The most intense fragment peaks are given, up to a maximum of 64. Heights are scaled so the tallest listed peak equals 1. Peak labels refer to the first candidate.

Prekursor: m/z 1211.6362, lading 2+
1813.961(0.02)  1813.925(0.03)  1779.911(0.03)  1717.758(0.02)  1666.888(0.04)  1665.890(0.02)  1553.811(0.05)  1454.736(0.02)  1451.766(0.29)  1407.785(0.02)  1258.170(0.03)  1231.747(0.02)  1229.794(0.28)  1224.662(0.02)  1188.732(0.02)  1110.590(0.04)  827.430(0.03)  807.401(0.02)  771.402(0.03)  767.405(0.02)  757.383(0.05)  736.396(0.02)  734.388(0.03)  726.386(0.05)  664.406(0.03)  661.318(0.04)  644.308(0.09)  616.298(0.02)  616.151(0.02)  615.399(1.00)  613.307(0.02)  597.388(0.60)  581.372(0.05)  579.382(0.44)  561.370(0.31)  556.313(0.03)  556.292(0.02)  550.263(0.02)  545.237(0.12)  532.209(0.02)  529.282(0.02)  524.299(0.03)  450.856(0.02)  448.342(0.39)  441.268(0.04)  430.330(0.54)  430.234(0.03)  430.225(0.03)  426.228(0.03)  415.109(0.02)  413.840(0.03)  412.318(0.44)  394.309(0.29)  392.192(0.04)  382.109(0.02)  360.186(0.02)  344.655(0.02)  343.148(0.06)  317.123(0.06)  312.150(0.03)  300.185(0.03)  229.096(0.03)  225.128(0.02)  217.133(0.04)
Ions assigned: 430.234 -> y4, 1110.590 -> y11, 1451.766 -> y14, 726.386 -> y14 2+, 1665.890 -> y16, 317.123 -> b3, 545.237 -> b5, 644.308 -> b6, 757.383 -> b7, 1666.888 -> y16 isotope
Sequence: AMNLDVLLTPMLGPALDLNTPGR
Confidence: strong, 90%
Alternative assignments: nothing close
Calculated monoisotopic mass: 2421.2760 Da
Mass error: -7.5 ppm
Share of listed intensity explained: 12%
Residues whose order the peaks leave open: A1-N3, L4-D5, L8-T9, P10-L12, G13-N19, T20-R23

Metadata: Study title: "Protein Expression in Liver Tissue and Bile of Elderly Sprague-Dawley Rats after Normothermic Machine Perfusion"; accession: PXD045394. Species of origin: Rattus norvegicus. Recorded for this sample: strain: Sprague-Dawley; material: liver tissue. Digestion protease: trypsin. The mass spectrometer used for acquisition was impact II.